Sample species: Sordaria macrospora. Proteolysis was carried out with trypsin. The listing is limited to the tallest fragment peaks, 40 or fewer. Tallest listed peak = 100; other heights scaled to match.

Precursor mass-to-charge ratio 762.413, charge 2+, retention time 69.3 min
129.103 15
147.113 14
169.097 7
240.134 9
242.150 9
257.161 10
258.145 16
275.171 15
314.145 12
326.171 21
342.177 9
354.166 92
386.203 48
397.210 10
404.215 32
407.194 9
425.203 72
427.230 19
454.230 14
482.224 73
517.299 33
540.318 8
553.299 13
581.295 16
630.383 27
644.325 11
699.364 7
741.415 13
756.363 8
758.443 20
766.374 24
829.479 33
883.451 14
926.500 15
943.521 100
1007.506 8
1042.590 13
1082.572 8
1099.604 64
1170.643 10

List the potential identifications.
#1 (-17.03)-QELAGVNAQLIEQK (probable, 90%)

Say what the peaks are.
y1-H2O (129.103), y1 (147.113), QL internal (242.150), y2-H2O (257.161), y2-NH3 (258.145), y2 (275.171), NAQ internal (314.145), a3 (326.171), AGVN internal (342.177), b3 (354.166), y3-H2O (386.203), a4 (397.210), y3 (404.215), b4-H2O (407.194), b4 (425.203), NAQL internal (427.230), a5 (454.230), b5 (482.224), y4 (517.299), a6 (553.299), b6 (581.295), y5 (630.383), y6-NH3 (741.415), y6 (758.443), b8 (766.374), y7 (829.479), y8-NH3 (926.500), y8 (943.521), y9 (1042.590), y10 (1099.604), y11 (1170.643)

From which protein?
histidine kinase (SMACR_00616, A0A8S8ZHC5), residues 135 to 148.

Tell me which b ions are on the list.
b3, b4, b5, b6 and b8.

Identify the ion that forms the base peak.
The m/z 943.521 peak is y8, meaning the last 8 residues (NAQLIEQK), charge 1+.

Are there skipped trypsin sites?
No missed cleavages.